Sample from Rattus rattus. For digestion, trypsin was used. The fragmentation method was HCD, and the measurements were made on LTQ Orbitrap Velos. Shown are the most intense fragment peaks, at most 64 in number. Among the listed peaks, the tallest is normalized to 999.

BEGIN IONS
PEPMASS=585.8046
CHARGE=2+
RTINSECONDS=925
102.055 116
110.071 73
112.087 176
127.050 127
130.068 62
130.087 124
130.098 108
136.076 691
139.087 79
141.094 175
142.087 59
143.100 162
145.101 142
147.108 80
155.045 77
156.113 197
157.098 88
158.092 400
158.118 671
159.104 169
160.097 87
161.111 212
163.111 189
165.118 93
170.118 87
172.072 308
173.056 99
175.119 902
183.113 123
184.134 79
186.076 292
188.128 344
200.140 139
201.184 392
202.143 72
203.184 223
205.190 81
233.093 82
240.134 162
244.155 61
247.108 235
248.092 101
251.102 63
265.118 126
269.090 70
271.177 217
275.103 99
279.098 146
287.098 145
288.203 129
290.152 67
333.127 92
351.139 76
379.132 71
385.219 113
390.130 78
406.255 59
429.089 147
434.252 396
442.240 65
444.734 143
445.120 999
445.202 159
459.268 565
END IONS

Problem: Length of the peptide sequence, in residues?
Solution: 7 residues.

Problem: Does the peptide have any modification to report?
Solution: Yes. On the peptide: an iTRAQ 8-plex tag on the N-terminus.

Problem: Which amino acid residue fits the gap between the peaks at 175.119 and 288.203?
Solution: They sit 113.084 apart, and that matches leucine or isoleucine (L/I) (residue mass 113.084).

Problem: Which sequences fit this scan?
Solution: (+304.21)-EYDGNIR (99%)

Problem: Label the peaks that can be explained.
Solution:
ion	m/z
y1	175.119
y2	288.203
y4	459.268
b1	434.252
y1-NH3	158.092
y2-NH3	271.177
y3-NH3	385.219
y4-NH3	442.240
a1	406.255
internal DGN	287.098
imm E	102.055
imm R-NH3	112.087
imm Y	136.076